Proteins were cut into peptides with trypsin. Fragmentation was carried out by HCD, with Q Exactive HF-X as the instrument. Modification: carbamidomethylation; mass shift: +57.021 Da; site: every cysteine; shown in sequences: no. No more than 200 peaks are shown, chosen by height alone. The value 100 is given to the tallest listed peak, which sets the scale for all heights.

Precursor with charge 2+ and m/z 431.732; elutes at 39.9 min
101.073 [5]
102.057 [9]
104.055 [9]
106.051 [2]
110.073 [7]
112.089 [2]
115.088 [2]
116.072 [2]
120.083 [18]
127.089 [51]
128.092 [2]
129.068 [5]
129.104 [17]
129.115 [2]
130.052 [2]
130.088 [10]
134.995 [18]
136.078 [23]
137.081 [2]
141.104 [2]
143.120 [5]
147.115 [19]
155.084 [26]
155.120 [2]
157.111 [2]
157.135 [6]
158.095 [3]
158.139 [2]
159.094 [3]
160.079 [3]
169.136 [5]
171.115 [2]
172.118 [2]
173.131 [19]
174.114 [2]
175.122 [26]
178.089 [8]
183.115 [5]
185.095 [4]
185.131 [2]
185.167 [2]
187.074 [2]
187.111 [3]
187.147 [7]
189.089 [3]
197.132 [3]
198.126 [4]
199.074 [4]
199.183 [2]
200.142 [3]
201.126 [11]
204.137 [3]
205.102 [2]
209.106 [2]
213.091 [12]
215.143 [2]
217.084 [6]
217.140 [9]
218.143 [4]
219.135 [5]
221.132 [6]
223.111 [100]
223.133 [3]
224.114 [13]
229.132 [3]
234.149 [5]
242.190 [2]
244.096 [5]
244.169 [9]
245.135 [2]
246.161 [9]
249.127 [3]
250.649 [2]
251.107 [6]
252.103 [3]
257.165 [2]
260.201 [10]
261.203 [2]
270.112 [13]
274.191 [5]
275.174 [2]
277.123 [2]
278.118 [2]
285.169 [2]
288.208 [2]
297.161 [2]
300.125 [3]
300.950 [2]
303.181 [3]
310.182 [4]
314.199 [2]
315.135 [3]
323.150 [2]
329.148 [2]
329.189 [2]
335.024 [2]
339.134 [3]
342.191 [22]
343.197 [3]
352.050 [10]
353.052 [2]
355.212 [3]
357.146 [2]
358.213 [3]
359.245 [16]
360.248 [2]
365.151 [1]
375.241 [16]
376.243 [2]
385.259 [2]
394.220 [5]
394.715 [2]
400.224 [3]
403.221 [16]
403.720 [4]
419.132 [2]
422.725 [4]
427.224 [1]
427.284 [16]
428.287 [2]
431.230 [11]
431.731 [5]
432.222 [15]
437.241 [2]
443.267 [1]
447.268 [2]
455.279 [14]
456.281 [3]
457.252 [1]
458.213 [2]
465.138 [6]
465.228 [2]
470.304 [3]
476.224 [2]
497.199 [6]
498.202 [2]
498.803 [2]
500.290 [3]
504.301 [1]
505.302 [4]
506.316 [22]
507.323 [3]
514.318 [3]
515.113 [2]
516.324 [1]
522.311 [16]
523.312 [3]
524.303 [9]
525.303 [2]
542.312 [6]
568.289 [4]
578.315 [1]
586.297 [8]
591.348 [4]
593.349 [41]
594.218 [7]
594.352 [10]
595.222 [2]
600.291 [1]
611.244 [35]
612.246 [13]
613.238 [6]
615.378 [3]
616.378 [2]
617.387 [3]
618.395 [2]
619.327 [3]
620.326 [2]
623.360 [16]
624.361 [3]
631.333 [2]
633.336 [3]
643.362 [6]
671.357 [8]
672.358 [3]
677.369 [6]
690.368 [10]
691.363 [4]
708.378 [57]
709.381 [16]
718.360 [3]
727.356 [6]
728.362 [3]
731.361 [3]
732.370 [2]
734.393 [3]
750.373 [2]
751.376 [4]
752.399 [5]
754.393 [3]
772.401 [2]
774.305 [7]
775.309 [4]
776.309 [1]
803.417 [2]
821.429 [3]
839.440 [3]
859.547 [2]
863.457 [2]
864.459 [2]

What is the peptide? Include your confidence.
GPDSFLAR
Estimated confidence: 99%

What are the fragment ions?
imm(R-NH3) 112.09
imm(F) 120.08
a2+ 127.09
a2+ isotope 128.09
imm(R) 129.12
b2+ 155.08
y1-H2O+ 157.11
y1-NH3+ 158.10
y1+ 175.12
y2-NH3+ 229.13
y2+ 246.16
b3-H2O+ 252.10
b3+ 270.11
internal-PDS 300.13
a4+ 329.15
b4-H2O+ 339.13
b4+ 357.15
y3+ 359.25
y3+ isotope 360.25
y7++ 403.22
y7++ isotope 403.72
parent-H2O++ 422.73
parent++ 431.73
y4+ 506.32
y4+ isotope 507.32
y5+ 593.35
y5+ isotope 594.35
y6-H2O+ 690.37
y6+ 708.38
y6+ isotope 709.38
Probably mixed in: RGAGISETFTVR (3+), giving y2+ 274.19, b3+ 285.17, b4+ 342.19, y3+ 375.24, b5+ 455.28, y4+ 522.31, b6+ 542.31, y5+ 623.36, b7+ 671.36, b8+ 772.40, y7+ 839.44